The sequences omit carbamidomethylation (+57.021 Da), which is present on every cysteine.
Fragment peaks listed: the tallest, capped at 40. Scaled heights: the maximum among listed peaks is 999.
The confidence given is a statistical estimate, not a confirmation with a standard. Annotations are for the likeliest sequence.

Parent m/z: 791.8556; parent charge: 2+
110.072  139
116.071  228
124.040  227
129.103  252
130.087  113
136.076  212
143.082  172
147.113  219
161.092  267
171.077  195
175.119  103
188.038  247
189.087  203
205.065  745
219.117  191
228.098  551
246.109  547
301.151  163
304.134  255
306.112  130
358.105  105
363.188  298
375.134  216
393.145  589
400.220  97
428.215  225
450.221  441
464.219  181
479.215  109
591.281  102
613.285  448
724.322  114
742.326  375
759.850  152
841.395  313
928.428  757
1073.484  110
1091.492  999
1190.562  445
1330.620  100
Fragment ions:
y1-H2O: 129.103
y1-NH3: 130.087
immonium Y: 136.076
y1: 147.113
a2: 161.092
b2-H2O: 171.077
b2: 189.087
internal GM(+15.99): 205.065
b3-H2O: 228.098
b3: 246.109
internal GM(+15.99)V: 304.134
internal TGM(+15.99): 306.112
y3: 363.188
b4-H2O: 375.134
b4: 393.145
b5-CH4SO: 428.215
y4: 450.221
internal YSVE: 479.215
b6-CH4SO: 591.281
y5: 613.285
y6-H2O: 724.322
y6: 742.326
precursor-CH4SO++: 759.850
y7: 841.395
y8: 928.428
y9-H2O: 1073.484
y9: 1091.492
y10: 1190.562
y12-CH4SO: 1330.620
Ranking:
1) STGM(+15.99)VYSVEYSSEK (prob. 99%)
Modifications: oxidation on M4 | Mass error: +6.2 ppm | Intensity explained: 84% | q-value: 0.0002 | Protein match: Vitellogenin B (A0A4Y5R7W2) | Protein positions: 630-643 | Measured neutral mass: 1581.697 Da | Residues whose order the peaks leave open: S1-T2, S12-E13

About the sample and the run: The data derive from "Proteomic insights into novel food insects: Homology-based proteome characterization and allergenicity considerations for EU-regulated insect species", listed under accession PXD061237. Digest: trypsin. What were the spectra measured on? Q Exactive HF.